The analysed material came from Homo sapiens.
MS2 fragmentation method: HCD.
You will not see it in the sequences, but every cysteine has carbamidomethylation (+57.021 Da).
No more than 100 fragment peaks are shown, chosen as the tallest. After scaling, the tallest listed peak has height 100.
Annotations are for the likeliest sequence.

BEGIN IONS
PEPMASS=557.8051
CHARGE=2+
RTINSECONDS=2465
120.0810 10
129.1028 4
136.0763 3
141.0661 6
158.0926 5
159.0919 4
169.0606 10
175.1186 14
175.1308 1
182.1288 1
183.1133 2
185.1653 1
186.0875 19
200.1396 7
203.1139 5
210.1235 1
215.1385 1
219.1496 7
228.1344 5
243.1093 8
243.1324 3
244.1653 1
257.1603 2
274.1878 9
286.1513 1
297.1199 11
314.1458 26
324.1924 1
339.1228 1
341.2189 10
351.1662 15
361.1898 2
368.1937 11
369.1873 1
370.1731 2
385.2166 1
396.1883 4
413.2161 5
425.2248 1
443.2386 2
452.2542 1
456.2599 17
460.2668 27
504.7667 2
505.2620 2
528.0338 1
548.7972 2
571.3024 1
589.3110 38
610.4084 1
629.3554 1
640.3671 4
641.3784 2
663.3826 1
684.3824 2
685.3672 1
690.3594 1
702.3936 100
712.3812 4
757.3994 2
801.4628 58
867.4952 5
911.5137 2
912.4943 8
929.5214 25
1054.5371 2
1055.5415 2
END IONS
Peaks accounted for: 702.3936 = y_5; 801.4628 = y_6; 589.3110 = y_4; 460.2668 = y_3; 314.1458 = b_3; 929.5214 = y_7; 186.0875 = b_2; 456.2599 = y_7-H2O^2; 175.1186 = y_1; 297.1199 = b_3-NH3; 169.0606 = b_2-NH3; 341.2189 = internal QVL; 274.1878 = y_2; 243.1093 = internal NQ; 912.4943 = y_7-NH3; 200.1396 = internal QV-CO; 413.2161 = b_4; 228.1344 = internal QV; 158.0926 = a_2; 396.1883 = b_4-NH3; 159.0919 = immonium W; 243.1324 = internal LE; 911.5137 = y_7-H2O; 443.2386 = y_3-NH3; 684.3824 = y_5-H2O; 548.7972 = precursor-H2O^2; 257.1603 = y_2-NH3; 286.1513 = a_3; 685.3672 = y_5-NH3; 215.1385 = internal LE-CO; 571.3024 = y_4-H2O; 385.2166 = a_4
Proposed peptide: ANQVLEWVR - secure
Mods: none
Molecular formula: C50H79N15O14
Share of listed intensity explained: 80%
Taxon: Homo sapiens
Stretches of unproven order: A1-N2